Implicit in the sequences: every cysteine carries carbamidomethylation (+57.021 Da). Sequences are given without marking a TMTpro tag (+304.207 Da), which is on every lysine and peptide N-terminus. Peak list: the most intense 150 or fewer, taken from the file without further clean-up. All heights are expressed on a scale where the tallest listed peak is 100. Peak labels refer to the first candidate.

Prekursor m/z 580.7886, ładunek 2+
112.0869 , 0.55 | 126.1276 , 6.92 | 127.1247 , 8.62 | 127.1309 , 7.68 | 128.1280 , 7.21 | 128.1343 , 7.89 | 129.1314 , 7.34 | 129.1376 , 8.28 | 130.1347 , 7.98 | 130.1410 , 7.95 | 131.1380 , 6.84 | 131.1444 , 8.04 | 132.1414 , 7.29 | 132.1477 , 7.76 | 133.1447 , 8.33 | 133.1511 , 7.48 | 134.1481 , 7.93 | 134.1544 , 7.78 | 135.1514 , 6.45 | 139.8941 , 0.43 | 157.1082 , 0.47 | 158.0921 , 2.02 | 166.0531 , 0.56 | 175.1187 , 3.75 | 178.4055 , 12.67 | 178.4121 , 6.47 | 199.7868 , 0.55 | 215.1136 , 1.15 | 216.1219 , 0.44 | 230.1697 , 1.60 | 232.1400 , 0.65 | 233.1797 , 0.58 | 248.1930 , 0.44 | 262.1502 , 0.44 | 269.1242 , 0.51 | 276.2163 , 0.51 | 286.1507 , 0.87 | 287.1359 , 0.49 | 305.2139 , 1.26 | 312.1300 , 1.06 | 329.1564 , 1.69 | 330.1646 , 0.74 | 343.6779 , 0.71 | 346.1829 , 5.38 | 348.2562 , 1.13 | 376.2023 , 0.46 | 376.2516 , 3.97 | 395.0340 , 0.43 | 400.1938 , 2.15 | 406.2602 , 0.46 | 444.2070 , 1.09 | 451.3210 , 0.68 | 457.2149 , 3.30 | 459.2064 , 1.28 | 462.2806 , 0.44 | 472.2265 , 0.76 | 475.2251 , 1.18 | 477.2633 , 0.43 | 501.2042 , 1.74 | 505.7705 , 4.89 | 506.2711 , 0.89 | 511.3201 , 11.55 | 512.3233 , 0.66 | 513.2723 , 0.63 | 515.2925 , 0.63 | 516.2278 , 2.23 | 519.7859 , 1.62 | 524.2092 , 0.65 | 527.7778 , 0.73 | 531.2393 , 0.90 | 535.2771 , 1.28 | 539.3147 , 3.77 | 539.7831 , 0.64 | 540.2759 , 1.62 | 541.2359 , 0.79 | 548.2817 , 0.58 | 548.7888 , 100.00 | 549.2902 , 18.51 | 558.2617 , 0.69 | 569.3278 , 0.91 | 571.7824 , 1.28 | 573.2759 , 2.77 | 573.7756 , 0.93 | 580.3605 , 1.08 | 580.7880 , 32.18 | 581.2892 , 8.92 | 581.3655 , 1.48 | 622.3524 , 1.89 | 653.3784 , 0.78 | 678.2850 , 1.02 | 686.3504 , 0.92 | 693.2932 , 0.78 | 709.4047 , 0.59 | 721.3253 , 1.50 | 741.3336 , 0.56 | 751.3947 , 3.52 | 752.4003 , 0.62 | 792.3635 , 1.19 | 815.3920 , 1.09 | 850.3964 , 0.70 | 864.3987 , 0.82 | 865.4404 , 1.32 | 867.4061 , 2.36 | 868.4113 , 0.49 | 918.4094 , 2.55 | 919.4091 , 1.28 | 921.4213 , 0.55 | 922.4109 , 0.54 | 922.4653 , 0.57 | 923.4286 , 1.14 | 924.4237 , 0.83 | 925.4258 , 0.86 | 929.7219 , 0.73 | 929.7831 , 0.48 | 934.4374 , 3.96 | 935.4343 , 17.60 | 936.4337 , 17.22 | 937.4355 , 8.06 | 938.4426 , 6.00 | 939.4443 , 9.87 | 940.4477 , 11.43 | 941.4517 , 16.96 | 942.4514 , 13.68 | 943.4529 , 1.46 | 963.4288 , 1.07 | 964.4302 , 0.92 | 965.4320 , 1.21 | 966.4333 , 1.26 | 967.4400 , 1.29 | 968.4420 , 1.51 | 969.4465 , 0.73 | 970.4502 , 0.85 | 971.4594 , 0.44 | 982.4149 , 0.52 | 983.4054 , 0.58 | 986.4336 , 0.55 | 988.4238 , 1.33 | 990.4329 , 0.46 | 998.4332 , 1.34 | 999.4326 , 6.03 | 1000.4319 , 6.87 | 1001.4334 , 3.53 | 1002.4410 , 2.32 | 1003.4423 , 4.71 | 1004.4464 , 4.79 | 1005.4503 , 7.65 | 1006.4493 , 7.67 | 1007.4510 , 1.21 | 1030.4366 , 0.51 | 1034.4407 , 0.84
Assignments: 548.7888 precursor-64^2; 580.7880 precursor^2; 549.2902 precursor-64^2 13C; 511.3201 a2; 581.2892 precursor^2 13C; 127.1247 reporter; 133.1447 reporter; 129.1376 reporter; 131.1444 reporter; 130.1347 reporter; 130.1410 reporter; 134.1481 reporter; 128.1343 reporter; 134.1544 reporter; 132.1477 reporter; 127.1309 reporter; 133.1511 reporter; 129.1314 reporter; 132.1414 reporter; 128.1280 reporter; 126.1276 reporter; 131.1380 reporter; 135.1514 reporter; 346.1829 y3; 376.2516 b1; 539.3147 b2; 175.1187 y1; 751.3947 b4-64; 457.2149 y4-18; 158.0921 y1-17; 622.3524 b3-64; 329.1564 y3-17; 968.4420 b6-18; 721.3253 y6-64; 865.4404 b5-64; 571.7824 precursor-18^2; 305.2139 whole tag; 475.2251 y4; 215.1136 y2-17; 348.2562 a1; 815.3920 b4; 686.3504 b3; 970.4502 b6-18 13C2; 969.4465 b6-18 13C; 558.2617 y5-64; 512.3233 a2 13C; 232.1400 y2; 752.4003 b4-64 13C; 112.0869 immonium R-17; 157.1082 y1-18; 971.4594 b6-18 13C3
Match: AYM[+15.9949]ENGR (good)
Mods: oxidation on M3
Elemental formula: C42[13C]7H78N12[15N]2O16S
Error: +0.9 ppm
Share of listed intensity explained: 59%
Protein match: Xaa-Arg dipeptidase (PM20D2, Q8IYS1)
Neutral mass: 1159.563 Da

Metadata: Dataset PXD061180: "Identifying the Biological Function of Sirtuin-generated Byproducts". The sample material stems from Homo sapiens. Experimental condition: strain: HCT116; material: cell lysate; extract: soluble fraction after 48-58 °C heat gradient; multiplexed treatments: water control, O-acetyl-ADP-ribose, ADP-ribose, nicotinamide, NAD, AMP (1 mM each). Digested with trypsin. The mass spectrometer used was Orbitrap Fusion Lumos, with HCD as the fragmentation method.